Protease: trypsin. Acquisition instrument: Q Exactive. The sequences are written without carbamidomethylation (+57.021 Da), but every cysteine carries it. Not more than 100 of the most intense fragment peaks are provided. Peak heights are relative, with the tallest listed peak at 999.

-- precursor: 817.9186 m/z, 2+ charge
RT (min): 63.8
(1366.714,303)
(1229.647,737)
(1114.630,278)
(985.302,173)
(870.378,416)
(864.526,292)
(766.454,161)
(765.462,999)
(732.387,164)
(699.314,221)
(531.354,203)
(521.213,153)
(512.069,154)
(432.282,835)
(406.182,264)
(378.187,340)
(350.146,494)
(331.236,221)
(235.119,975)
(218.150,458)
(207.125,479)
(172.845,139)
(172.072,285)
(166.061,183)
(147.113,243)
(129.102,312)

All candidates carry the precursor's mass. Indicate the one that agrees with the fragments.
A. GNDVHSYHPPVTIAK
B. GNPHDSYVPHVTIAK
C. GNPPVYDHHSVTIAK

Select B (GNPHDSYVPHVTIAK). b and y ions matched to peaks: 7 for A, 15 for B and 8 for C.

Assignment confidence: very strong
Marked peaks: y7+ = 765.462; internal PH = 235.119; y4+ = 432.282; y11+ = 1229.647; internal PHD = 350.146; internal PH-CO = 207.125; y2+ = 218.150; b8+ = 870.378; a4+ = 378.187; y1-H2O+ = 129.102; y12+ = 1366.714; y8+ = 864.526; b2+ = 172.072; y10+ = 1114.630; b4+ = 406.182; y1+ = 147.113; y3+ = 331.236; internal PHDSYV = 699.314; y5+ = 531.354; y13++ = 732.387; b5+ = 521.213